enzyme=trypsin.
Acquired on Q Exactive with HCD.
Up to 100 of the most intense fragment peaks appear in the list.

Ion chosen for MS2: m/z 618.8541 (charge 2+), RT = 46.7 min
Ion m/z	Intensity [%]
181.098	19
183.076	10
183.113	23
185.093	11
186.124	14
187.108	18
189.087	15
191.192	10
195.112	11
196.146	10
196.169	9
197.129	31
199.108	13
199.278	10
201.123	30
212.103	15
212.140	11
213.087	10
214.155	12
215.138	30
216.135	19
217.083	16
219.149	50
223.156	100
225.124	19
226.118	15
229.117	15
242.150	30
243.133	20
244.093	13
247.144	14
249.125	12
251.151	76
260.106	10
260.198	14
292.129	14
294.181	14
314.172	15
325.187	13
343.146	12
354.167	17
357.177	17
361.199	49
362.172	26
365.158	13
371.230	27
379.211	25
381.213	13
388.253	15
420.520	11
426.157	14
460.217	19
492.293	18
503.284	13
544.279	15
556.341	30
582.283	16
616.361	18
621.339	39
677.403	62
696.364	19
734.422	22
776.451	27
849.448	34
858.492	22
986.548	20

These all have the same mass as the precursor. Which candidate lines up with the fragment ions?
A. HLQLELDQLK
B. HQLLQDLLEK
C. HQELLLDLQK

A, i.e. HLQLELDQLK. Matched b and y ions: 12 for A, 3 for B and 6 for C.

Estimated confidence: 0.99
Annotated peaks: a2 = 223.156; b2 = 251.151; y2 = 260.198; LDQ internal = 357.177; b3-H2O = 361.199; y3-NH3 = 371.230; b3 = 379.211; y3 = 388.253; b4 = 492.293; y4 = 503.284; y5 = 616.361; b5 = 621.339; b6 = 734.422; b7 = 849.448; y7 = 858.492; y8 = 986.548